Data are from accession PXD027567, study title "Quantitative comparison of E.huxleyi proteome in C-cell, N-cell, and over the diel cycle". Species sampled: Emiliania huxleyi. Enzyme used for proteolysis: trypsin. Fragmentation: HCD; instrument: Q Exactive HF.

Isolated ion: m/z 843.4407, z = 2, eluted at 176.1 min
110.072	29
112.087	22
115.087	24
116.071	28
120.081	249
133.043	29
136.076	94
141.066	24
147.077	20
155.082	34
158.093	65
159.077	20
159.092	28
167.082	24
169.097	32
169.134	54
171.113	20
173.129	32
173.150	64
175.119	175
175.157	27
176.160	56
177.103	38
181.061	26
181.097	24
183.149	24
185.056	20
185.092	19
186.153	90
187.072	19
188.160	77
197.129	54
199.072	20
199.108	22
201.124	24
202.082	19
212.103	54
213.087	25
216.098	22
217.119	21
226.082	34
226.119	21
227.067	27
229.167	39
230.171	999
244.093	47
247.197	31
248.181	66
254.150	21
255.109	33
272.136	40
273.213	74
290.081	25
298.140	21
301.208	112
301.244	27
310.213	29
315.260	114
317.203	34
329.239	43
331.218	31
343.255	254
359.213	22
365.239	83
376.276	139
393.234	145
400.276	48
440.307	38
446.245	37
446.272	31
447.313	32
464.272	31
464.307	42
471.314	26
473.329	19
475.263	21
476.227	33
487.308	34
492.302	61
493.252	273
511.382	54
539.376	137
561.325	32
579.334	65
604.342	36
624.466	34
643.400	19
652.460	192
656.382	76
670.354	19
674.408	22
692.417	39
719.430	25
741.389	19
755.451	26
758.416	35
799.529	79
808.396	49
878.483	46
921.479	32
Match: (+229.16)-YVSLADSIDGFNR, firm, 99%
Molecular formula: C72[13C]4H117N18[15N]O24; Calculated mass: 1684.8623 Da; Backbone bonds with an ion: 7 of 12; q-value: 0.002; Organism: Emiliania huxleyi; Precursor neutral mass: 1684.867 Da; Order not shown by the fragments: A5-D6, S7-D9, G10-N12
Peaks accounted for: 112.09 imm(R-NH3) | 120.08 imm(F) | 136.08 imm(Y) | 158.09 y1-NH3 | 175.12 y1 | 230.17 cleaved tag | 272.14 y2-NH3 | 365.24 a1 | 393.23 b1 | 464.31 a2 | 476.23 y4-NH3 | 492.30 b2 | 493.25 y4 | 561.33 b3-H2O | 579.33 b3 | 674.41 b4-H2O | 692.42 b4 | 808.40 y7 | 878.48 b6